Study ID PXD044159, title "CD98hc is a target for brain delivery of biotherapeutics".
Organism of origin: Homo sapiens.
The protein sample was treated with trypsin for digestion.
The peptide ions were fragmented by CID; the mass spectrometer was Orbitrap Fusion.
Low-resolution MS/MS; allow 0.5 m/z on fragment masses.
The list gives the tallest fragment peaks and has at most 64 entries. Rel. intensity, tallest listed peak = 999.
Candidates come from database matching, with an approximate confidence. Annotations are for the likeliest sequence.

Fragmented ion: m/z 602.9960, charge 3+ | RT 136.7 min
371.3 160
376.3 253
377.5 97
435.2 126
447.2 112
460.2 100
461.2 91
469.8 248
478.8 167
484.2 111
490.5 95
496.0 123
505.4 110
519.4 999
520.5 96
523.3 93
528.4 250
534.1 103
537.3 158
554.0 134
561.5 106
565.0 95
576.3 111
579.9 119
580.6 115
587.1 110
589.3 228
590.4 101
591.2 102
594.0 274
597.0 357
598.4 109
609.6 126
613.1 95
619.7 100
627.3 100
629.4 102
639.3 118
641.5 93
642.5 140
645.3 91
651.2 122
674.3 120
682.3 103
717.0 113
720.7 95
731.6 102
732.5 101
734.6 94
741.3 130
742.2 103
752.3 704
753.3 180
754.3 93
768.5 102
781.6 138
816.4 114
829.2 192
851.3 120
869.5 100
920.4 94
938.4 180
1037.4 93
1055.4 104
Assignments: 460.2 is y4, 589.3 is y5 +E, 752.3 is y6 +Y, 851.3 is y7 +V, 938.4 is y8 +S, 642.5 is b4, 741.3 is b5 +V, 869.5 is b6 +Q, 478.8 is b7++ +S, 528.4 is b8++ +V, 674.3 is b10++ +YE, 781.6 is b12++ +DV, 519.4 is b8-H2O++, 469.8 is y8++ or b7-H2O++, 597.0 is precursor-H2O+++, 590.4 is y5 iso1, 753.3 is y6 iso1
Candidate: (+229.16)-LEIGVQSVYEDVAR
Certainty: very strong, 99%
Formula: C77[13C]4H132N19[15N]O26
Error: -3.6 ppm
Matched intensity: 44%
Backbone bonds with an ion: 8 of 13
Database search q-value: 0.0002
Protein match: Elongator complex protein 3 (ELP3, Q9H9T3)
Position in protein: 243-256
Taxon: Homo sapiens
Order taken from the database: L1-G4, D11-V12, A13-R14